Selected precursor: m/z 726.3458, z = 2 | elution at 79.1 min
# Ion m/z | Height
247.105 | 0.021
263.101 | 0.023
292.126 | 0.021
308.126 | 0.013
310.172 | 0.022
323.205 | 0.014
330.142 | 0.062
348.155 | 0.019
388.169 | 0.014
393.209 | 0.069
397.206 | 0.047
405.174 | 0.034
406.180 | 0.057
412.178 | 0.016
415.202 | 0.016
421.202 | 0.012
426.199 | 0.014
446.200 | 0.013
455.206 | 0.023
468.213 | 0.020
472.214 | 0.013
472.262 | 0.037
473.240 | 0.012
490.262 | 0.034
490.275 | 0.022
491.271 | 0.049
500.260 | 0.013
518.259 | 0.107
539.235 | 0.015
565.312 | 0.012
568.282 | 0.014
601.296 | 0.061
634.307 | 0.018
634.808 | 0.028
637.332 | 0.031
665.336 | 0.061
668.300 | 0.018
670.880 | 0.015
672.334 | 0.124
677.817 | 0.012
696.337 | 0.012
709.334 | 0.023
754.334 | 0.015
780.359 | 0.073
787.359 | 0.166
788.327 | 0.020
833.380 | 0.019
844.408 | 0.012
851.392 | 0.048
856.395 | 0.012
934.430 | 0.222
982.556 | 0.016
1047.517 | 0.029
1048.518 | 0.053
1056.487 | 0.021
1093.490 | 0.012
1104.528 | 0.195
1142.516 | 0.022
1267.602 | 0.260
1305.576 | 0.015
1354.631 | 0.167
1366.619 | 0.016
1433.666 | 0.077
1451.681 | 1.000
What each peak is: 310.172 = y2 +YK, 397.206 = y3 +S, 601.296 = y5 +GF, 672.334 = y6 +A, 787.359 = y7 +D, 934.430 = y8 +F, 1047.517 = y9 +L, 1104.528 = y10 +G, 1267.602 = y11 +Y, 634.307 = y11²⁺, 1354.631 = y12 +S, 677.817 = y12²⁺, 348.155 = b3 +PSY, 405.174 = b4 +G, 518.259 = b5 +L, 665.336 = b6 +F, 780.359 = b7 +D, 851.392 = b8 +A, 1142.516 = b11 +GFS, 1305.576 = b12 +Y, 330.142 = b3-H2O, 833.380 = b8-H2O, 490.262 = a5, 637.332 = a6, 1451.681 = prec, 263.101 = int FD, 308.126 = int SYG, 634.808 = y11²⁺ iso1
Call: PSYGLFDAGFSYK
Estimated confidence: 99%
Formula: C70H94N14O20; Mass error: +0.1 ppm; Matched intensity: 78%; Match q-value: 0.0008; Termini: one end was not made by the enzyme

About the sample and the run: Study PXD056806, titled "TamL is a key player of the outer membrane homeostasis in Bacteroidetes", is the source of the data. The sample was obtained from Flavobacterium johnsoniae. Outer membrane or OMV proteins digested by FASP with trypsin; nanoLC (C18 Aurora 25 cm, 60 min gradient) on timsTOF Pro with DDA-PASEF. Recorded for this sample: medium: CYE medium. Proteins were proteolysed with trypsin. Spectrometer: timsTOF Pro.